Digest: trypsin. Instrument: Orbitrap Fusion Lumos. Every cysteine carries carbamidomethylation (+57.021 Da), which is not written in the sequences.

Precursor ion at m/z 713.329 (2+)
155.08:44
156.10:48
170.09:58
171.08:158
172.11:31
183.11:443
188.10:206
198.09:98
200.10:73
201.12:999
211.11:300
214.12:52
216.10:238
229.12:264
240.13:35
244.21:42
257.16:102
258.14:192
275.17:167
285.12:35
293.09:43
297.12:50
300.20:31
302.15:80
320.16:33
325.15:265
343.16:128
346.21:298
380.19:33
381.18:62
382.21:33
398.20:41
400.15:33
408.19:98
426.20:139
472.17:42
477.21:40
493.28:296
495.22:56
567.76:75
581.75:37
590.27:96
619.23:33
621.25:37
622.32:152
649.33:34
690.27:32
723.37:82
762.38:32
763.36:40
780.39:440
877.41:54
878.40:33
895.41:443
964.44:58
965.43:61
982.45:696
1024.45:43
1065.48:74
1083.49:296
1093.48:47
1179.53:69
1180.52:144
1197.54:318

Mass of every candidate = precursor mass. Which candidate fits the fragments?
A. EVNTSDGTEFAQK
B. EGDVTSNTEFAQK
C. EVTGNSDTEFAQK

Final answer: A, EVNTSDGTEFAQK. Matched fragment ions of the b and y series: 12 for A, 5 for B and 7 for C.

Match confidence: 99%
Identified fragments:
172.11  int(AQ-CO)
188.10  int(NT-CO)
198.09  int(NT-H2O)
200.10  int(AQ)
201.12  a2
211.11  b2-H2O
214.12  int(VN)
216.10  int(NT)
229.12  b2
257.16  y2-H2O
258.14  y2-NH3
275.17  y2
325.15  b3-H2O
343.16  b3
346.21  y3
426.20  b4-H2O
493.28  y4
590.27  y11-H2O++
622.32  y5
723.37  y6
762.38  y7-H2O
763.36  y7-NH3
780.39  y7
877.41  y8-H2O
878.40  y8-NH3
895.41  y8
964.44  y9-H2O
965.43  y9-H2O 13C
982.45  y9
1065.48  y10-H2O
1083.49  y10
1179.53  y11-H2O
1180.52  y11-NH3
1197.54  y11